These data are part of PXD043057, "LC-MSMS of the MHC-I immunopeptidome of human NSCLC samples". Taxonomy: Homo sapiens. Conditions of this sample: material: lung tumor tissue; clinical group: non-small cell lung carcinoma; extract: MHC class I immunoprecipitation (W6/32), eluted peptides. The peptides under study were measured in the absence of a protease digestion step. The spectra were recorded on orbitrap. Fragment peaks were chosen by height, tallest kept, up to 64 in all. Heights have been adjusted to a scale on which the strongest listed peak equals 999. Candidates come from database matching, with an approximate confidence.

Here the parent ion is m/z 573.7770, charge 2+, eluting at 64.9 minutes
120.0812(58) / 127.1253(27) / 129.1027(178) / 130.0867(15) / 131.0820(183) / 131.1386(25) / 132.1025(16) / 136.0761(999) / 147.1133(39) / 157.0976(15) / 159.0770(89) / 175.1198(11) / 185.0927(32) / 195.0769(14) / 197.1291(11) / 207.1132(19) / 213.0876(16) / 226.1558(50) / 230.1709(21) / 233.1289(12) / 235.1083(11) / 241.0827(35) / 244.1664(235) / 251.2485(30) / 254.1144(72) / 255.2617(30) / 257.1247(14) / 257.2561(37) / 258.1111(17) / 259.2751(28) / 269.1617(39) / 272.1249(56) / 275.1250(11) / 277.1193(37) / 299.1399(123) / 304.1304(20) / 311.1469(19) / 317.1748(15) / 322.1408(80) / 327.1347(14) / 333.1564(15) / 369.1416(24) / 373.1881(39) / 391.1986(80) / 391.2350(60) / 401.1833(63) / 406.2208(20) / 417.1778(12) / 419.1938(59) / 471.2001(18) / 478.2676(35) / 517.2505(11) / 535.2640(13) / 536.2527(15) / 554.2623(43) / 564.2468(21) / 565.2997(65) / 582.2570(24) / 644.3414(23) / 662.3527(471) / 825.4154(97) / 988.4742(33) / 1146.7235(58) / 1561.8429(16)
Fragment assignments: 120.0812 is imm F, 129.1027 is y1-18, 130.0867 is y1-17, 131.0820 is a2, 136.0761 is imm Y, 147.1133 is y1, 157.0976 is internal PS-28, 159.0770 is b2, 185.0927 is internal PS, 207.1132 is internal AY-28, 226.1558 is y2-18, 235.1083 is internal AY, 244.1664 is y2, 254.1144 is internal PSS-18, 272.1249 is internal PSS, 299.1399 is internal YY-28, 304.1304 is b3-18, 322.1408 is b3, 327.1347 is internal YY, 391.2350 is y3, 419.1938 is internal PSSF, 478.2676 is y4, 554.2623 is a5, 564.2468 is b5-18, 565.2997 is y5, 582.2570 is b5, 644.3414 is y6-18, 662.3527 is y6, 825.4154 is y7, 988.4742 is y8
Leading candidate: SAYYPSSFPK
Match probability: 0.99
Modified residues: none
Chemical formula: C55H75N11O16
Monoisotopic mass: 1145.5393 Da
Intensity explained: 79%
Bonds covered: 8 of 9
Source protein: Transmembrane protein 119 (TMEM119, Q4V9L6)
Location: 125-134
Organism: Homo sapiens